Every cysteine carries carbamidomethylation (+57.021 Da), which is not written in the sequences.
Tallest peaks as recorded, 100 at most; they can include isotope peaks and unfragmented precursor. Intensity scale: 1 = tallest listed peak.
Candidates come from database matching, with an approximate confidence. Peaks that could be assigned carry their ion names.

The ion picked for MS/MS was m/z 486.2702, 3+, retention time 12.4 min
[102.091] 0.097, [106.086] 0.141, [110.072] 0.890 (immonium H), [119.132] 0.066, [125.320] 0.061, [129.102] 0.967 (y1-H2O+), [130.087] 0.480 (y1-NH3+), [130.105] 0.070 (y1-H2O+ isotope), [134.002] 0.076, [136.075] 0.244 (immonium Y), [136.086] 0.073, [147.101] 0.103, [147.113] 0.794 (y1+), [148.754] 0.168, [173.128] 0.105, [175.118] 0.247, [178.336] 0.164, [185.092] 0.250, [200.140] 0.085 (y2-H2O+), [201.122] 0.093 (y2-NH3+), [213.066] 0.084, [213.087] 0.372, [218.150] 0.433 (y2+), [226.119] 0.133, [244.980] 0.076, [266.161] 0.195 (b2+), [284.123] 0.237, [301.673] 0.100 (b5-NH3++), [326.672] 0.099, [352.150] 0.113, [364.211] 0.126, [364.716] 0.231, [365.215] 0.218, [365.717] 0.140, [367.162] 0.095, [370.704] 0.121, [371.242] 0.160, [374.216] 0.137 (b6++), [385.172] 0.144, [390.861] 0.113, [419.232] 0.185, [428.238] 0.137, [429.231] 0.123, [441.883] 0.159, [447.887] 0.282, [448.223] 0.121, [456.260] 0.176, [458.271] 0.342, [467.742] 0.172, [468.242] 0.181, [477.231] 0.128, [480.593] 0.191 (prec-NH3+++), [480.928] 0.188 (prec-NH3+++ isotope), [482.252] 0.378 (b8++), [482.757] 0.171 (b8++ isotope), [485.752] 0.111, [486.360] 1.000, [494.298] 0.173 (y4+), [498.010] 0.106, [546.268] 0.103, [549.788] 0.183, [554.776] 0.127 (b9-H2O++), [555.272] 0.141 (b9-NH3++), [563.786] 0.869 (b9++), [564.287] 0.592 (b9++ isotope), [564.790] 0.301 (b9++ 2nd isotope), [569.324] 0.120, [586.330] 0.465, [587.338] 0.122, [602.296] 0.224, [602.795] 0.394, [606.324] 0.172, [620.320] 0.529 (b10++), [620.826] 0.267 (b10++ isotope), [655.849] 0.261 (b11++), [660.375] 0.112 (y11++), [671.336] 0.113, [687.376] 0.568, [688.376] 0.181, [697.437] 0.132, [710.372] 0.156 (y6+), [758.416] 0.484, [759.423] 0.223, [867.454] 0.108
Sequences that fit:
#1 HKKPQQTDYLAK [near certain]
Modifications: none
Calculated mass: 1455.7834 Da
Source protein: LysM domain-containing protein (VC_2567, Q9KP12)
Position in protein: 7-18
Taxon: Vibrio cholerae
Probable second peptide in the scan: DPATQSPVR, charge 2, m/z 485.75; its peaks: 175.118 -> y1+, 213.087 -> b2+, 284.123 -> b3+, 371.242 -> y3+, 385.172 -> b4+, 458.271 -> y4+, 586.330 -> y5+, 687.376 -> y6+, 758.416 -> y7+

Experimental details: Origin (species): Vibrio cholerae O1 biovar El Tor str. N16961. The sample: strain: N16961; material: membrane fraction; fraction: gel band 10. Peptides were produced with trypsin as the protease. The measurements were made on Orbitrap Fusion Lumos.